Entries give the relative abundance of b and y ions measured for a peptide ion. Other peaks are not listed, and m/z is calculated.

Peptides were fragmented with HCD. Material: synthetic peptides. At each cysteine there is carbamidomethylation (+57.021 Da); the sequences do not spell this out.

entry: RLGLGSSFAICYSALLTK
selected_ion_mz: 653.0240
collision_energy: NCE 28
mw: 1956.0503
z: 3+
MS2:
147.113(16) y1
248.160(17) y2
249.163(7) b5^2
361.245(14) y3
409.730(7) b8^2
445.248(23) b9^2
474.329(11) y4
478.250(21) y8^2
501.790(3) b10^2
534.792(15) y9^2
545.366(11) y5
581.805(4) b11^2
584.352(3) b6
632.398(44) y6
643.844(9) y11^2
663.337(4) b12^2
671.383(24) b7
795.461(69) y7
818.452(46) b8
889.489(100) b9
955.492(92) y8
1002.573(33) b10
1068.576(28) y9
1139.613(8) y10
1162.604(7) b11
END

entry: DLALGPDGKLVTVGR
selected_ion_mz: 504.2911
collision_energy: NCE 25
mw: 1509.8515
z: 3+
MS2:
175.119(1) y1
216.632(1) y4^2
229.118(33) b2
232.140(2) y2
266.166(1) y5^2
300.155(31) b3
322.708(1) y6^2
331.209(2) y3
413.239(4) b4
415.266(3) y8^2
432.257(10) y4
470.261(2) b5
472.780(1) y9^2
490.774(1) b10^2
521.306(18) y10^2
531.325(4) y5
540.308(1) b11^2
549.817(85) y11^2
606.359(62) y12^2
641.878(100) y13^2
644.409(4) y6
698.420(1) y14^2
772.504(1) y7
829.525(1) y8
867.457(1) b9
944.552(1) y9
980.541(2) b10
1079.609(1) b11
1098.627(1) y11
END

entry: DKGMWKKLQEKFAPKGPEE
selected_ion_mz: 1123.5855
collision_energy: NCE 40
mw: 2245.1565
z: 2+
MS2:
244.129(13) b2
277.103(9) y2
301.151(24) b3
374.156(52) y3
431.177(66) y4
432.191(28) b4
559.272(48) y5
618.270(19) b5
656.325(100) y6
727.362(22) y7
746.365(16) b6
874.460(14) b7
987.544(15) b8
1002.525(10) y9
1115.603(9) b9
END

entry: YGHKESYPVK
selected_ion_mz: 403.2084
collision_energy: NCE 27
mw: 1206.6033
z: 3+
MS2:
147.113(54) y1
172.121(12) y3^2
246.181(10) y2
308.148(9) b5^2
343.234(63) y3
351.664(15) b6^2
425.737(15) y7^2
433.196(31) b7^2
481.722(16) b8^2
494.267(29) y8^2
522.777(100) y9^2
593.329(11) y5
702.321(9) b6
722.372(19) y6
850.467(14) y7
END

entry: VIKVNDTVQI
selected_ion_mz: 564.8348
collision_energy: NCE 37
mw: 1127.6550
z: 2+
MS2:
132.102(100) y1
213.160(51) b2
260.160(71) y2
335.200(8) b6^2
341.255(27) b3
385.724(17) b7^2
440.323(75) b4
554.366(22) b5
669.393(54) b6
770.441(87) b7
869.509(20) b8
916.510(19) y8
997.568(5) b9
END

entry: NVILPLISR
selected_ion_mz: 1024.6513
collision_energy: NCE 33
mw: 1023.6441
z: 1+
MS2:
175.119(36) y1
214.119(40) b2
327.203(100) b3
440.287(40) b4
537.340(28) b5
585.372(49) y5
END

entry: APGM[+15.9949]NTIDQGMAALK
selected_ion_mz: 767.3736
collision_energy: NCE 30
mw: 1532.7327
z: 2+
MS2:
147.113(42) y1
169.097(22) b2
226.119(20) b3
260.197(40) y2
331.234(21) y3
373.154(12) b4
402.271(9) y4
590.333(24) y6
683.329(7) y13^2
718.392(31) y7
731.855(100) y14^2
833.419(62) y8
946.503(32) y9
1001.436(21) b10
1047.550(27) y10
1161.593(46) y11
1203.513(8) b12
1274.550(10) b13
1365.650(24) y13
1387.634(9) b14
END

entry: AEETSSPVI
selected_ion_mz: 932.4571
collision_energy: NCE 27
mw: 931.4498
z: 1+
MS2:
201.087(11) b2
231.170(6) y2
328.223(100) y3
330.130(8) b3
415.255(29) y4
431.177(17) b4
502.287(4) y5
518.209(5) b5
603.335(3) y6
605.241(16) b6
702.294(4) b7
801.362(11) b8
END

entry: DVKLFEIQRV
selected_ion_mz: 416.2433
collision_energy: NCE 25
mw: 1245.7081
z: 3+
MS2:
118.086(2) y1
201.627(3) y3^2
215.103(13) b2
258.169(17) y4^2
274.187(11) y2
302.179(1) b5^2
322.690(1) y5^2
343.198(3) b3
366.700(6) b6^2
396.224(1) y6^2
402.246(100) y3
423.242(1) b7^2
452.766(1) y7^2
456.282(14) b4
515.330(61) y4
516.814(50) y8^2
565.322(2) b9^2
566.348(3) y9^2
603.350(18) b5
644.373(13) y5
732.393(31) b6
791.441(3) y6
845.477(1) b7
904.525(2) y7
END

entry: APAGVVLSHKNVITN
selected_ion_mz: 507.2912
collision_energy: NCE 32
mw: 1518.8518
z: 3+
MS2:
133.061(100) y1
169.097(57) b2
234.108(96) y2
240.134(11) b3
297.156(9) b4
347.193(4) y3
396.224(12) b5
413.233(3) y7^2
456.749(2) y8^2
480.785(4) b10^2
495.293(10) b6
513.291(4) y9^2
562.825(5) y10^2
587.341(15) b12^2
608.377(25) b7
612.359(2) y11^2
640.870(13) y12^2
643.883(5) b13^2
676.388(26) y13^2
688.399(6) y6
694.406(2) b14^2
724.915(5) y14^2
825.458(5) y7
832.468(2) b9
912.490(10) y8
1025.574(4) y9
1124.642(2) y10
END

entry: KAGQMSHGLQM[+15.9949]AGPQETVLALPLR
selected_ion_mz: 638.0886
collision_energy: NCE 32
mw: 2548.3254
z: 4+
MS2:
175.119(11) y1
193.132(2) y3^2
200.139(2) b2
249.674(1) y4^2
288.203(1) y2
341.734(2) y6^2
385.256(37) y3
395.855(4) b11^3
399.190(2) b8^2
419.534(2) b12^3
438.541(4) b13^3
455.732(3) b9^2
498.340(36) y4
513.578(4) b15^3
516.260(2) b5
519.761(9) b10^2
556.592(11) b16^3
569.377(81) y5
590.275(5) b17^3
593.279(12) b11^2
628.797(19) b12^2
657.308(68) b13^2
682.461(100) y6
705.834(6) b14^2
740.351(4) b7
769.864(36) b15^2
781.529(15) y7
834.385(16) b16^2
882.577(9) y8
884.909(13) b17^2
910.456(6) b9
934.443(6) b18^2
1011.620(4) y9
1038.515(3) b10
1313.609(4) b13
END

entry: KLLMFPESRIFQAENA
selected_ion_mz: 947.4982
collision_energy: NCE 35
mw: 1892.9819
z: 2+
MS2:
204.098(10) y2
242.186(18) b2
333.140(2) y3
355.270(23) b3
486.311(21) b4
633.379(20) b5
745.913(5) b12^2
781.432(2) b13^2
845.953(3) b14^2
948.490(3) y8
1035.522(30) y9
1102.608(3) b9
1164.564(6) y10
1261.617(100) y11
1408.686(28) y12
1539.726(12) y13
END

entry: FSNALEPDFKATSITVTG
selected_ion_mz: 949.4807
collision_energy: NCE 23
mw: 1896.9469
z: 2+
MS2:
177.087(36) y2
235.108(5) b2
276.155(13) y3
349.151(17) b3
377.203(20) y4
420.188(58) b4
490.287(3) y5
533.272(38) b5
570.301(3) y11^2
661.325(5) b12^2
662.314(94) b6
704.841(6) b13^2
761.383(10) b14^2
811.907(38) b15^2
861.441(26) b16^2
877.499(5) y9
911.965(29) b17^2
1021.463(4) b9
1024.567(12) y10
1220.595(6) b11
1236.647(100) y12
1321.642(9) b12
1365.690(25) y13
1408.674(7) b13
1478.774(12) y14
1521.758(17) b14
1622.806(6) b15
END

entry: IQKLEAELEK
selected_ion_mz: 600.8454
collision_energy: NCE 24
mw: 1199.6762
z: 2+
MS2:
147.113(8) y1
242.150(66) b2
276.155(5) y2
370.245(6) b3
389.239(7) y3
480.274(37) y8^2
483.329(11) b4
518.282(3) y4
527.793(1) b9^2
544.303(32) y9^2
589.319(12) y5
612.372(6) b5
683.409(1) b6
718.362(24) y6
812.451(4) b7
831.446(52) y7
925.535(4) b8
959.541(100) y8
1054.578(7) b9
1087.599(2) y9
END